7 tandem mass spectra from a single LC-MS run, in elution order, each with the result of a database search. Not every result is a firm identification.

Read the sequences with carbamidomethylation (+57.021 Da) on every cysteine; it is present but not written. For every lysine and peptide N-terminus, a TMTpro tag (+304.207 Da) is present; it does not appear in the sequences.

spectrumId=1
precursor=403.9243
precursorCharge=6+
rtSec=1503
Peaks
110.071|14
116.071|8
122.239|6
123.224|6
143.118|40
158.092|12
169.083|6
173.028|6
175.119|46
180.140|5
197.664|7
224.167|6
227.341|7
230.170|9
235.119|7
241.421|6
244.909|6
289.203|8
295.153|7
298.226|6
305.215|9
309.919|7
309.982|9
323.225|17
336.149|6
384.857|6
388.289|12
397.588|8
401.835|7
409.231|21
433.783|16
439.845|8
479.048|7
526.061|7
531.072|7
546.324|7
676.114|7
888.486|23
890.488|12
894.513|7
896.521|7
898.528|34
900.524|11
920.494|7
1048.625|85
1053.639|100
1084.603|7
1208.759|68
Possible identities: no peptide assigned
Measured neutral mass: 2417.502 Da

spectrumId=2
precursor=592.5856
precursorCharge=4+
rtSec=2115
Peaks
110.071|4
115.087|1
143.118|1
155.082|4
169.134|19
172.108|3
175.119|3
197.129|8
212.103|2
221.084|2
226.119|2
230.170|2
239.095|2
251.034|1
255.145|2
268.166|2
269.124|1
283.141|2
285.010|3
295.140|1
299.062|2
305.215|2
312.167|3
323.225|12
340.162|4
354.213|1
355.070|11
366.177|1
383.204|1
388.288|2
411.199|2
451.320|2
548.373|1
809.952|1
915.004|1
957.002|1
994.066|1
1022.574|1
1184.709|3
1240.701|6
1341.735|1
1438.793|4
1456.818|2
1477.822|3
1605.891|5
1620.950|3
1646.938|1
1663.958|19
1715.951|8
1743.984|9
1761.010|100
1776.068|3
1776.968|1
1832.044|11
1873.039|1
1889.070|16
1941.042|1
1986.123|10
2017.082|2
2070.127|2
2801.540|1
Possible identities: no peptide assigned
Measured neutral mass: 2366.313 Da

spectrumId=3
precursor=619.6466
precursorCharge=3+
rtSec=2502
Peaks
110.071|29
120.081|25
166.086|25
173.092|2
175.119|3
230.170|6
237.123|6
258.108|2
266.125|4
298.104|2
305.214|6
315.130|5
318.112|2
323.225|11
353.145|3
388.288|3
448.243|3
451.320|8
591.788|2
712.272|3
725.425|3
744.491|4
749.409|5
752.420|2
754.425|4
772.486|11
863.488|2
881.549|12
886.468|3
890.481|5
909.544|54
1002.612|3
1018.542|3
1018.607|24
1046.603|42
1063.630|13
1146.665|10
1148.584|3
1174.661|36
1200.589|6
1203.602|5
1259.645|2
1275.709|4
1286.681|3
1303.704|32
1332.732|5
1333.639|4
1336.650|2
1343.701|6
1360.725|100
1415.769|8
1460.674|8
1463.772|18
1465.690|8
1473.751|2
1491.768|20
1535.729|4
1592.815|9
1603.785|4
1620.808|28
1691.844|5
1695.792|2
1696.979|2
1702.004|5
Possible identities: unassigned
Measured neutral mass: 1855.918 Da

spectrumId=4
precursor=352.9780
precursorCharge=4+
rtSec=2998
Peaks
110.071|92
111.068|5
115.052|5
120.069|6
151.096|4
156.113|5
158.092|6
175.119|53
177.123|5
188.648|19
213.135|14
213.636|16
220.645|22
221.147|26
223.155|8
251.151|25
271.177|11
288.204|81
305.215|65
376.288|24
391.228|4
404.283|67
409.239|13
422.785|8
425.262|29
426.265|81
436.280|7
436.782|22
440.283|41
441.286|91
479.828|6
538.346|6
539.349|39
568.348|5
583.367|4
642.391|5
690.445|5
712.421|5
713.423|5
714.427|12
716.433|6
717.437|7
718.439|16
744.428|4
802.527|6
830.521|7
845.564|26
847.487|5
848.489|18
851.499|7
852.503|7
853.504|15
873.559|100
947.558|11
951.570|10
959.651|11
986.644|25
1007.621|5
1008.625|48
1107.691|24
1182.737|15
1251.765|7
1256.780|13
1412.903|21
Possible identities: no confident match
Measured neutral mass: 1407.883 Da

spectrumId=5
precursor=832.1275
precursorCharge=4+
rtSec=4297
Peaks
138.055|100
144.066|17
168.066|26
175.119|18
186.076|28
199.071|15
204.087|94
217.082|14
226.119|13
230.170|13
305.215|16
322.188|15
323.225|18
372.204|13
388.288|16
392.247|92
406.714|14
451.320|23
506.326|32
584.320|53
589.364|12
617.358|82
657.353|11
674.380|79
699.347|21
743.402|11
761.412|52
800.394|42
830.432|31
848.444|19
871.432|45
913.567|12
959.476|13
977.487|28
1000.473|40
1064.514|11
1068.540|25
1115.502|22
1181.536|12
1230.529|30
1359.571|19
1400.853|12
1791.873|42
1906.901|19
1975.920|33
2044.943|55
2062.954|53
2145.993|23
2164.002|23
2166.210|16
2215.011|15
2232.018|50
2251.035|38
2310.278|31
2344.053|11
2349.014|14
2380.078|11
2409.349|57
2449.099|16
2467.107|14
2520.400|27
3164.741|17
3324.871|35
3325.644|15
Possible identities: no peptide assigned
Measured neutral mass: 3324.481 Da

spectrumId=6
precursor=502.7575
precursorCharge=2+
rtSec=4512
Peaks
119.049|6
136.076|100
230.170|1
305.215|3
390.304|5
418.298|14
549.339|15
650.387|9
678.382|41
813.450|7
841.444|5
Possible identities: unknown
Measured neutral mass: 1003.500 Da

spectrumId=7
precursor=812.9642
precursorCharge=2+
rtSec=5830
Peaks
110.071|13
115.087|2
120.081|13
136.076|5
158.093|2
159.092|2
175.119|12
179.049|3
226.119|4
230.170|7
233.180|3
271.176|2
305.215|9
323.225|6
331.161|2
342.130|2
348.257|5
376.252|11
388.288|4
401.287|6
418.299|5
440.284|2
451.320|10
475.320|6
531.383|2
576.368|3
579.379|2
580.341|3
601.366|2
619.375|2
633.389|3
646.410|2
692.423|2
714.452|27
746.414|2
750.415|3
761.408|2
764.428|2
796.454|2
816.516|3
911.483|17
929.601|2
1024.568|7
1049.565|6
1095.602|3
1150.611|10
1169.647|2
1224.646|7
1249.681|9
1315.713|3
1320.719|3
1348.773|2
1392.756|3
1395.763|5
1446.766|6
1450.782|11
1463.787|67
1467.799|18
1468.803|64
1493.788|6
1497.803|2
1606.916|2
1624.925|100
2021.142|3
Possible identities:
1. QPESRQGHIIR: more likely than not
Measured neutral mass: 1623.914 Da
Annotated peaks: 175.12 = y1; 401.29 = y3; 1095.60 = y9; 1224.65 = b8; 158.09 = y1-NH3; 271.18 = y2-NH3; 1624.93 = precursor; 110.07 = immonium H; 305.22 = tag ion

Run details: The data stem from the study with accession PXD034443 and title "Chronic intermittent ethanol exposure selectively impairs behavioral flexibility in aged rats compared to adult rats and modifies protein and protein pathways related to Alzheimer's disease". The sample is from Rattus norvegicus. Recorded for this sample: material: hippocampus; time: young adult (8 weeks old at start); tmt mix: ethanol gavage and water gavage rats; fraction: 5. Protease used: trypsin. Instrument used: Q Exactive HF.